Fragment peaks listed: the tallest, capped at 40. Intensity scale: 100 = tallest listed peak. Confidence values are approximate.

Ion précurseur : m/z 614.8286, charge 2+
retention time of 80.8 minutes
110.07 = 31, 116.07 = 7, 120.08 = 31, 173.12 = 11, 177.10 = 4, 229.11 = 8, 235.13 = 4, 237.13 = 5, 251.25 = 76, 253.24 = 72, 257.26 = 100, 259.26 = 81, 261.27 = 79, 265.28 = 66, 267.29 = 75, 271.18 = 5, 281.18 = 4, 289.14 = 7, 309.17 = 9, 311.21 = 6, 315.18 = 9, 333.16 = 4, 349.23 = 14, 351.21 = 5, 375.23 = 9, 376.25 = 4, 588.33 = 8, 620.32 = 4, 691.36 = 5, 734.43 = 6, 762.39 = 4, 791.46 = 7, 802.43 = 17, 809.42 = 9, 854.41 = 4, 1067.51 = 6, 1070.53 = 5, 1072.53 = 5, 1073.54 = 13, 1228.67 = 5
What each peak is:
immonium F	120.08
y3	375.23
y7	809.42
y2-NH3	271.18
b5	854.41
Suggested sequence: (tmtpro)-DTFADSLR, probability 90%
Modified residues: a TMTpro tag on the N-terminus
Molecular formula: C47[13C]7H86N12[15N]2O18
Cleavages seen: 2 of 7
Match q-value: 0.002
Observed mass: 1227.643 Da
Order taken from the database: T2-D5, S6-R8

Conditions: Sample organism: Cricetulus griseus. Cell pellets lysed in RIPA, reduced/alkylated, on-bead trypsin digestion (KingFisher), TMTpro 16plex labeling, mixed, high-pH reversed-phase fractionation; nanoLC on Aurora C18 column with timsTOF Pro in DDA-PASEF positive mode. Experimental condition: run type: fraction series; strain: CHO-K1 GS; material: cells; extract: tryptic peptides, high pH reversed-phase fraction; fraction: fraction 2. Protein digestion was performed with trypsin. Instrument: timsTOF Pro.